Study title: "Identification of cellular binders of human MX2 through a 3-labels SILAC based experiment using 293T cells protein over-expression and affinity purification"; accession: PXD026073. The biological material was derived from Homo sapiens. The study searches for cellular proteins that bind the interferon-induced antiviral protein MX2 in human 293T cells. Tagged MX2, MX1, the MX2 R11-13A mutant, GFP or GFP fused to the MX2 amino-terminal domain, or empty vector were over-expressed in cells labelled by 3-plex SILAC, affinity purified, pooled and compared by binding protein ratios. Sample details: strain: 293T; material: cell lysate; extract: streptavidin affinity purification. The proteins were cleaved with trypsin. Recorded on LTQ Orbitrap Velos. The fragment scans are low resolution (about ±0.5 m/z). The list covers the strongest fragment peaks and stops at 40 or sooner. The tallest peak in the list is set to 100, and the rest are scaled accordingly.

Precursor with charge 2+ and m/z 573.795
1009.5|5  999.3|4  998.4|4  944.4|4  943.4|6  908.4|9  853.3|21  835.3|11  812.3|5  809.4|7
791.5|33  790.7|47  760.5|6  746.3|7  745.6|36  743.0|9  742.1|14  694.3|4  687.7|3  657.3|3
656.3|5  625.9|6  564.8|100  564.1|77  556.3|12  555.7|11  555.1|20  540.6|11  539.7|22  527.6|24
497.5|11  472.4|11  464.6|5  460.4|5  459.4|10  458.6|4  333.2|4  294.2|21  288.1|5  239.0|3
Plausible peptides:
1. HTVDDGLDIR(+6.02), near certain, 99%
Molecular formula: C41[13C]6H77N15O18
Share of listed intensity explained: 30%
Bond coverage: 5 of 9
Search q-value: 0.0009
Organism: Homo sapiens
What each peak is: 564.8 p-H2O²⁺, 853.3 b8, 294.2 y2, 835.3 b8-H2O, 908.4 y8, 809.4 y7, 1009.5 y9, 694.3 y6, 239.0 b2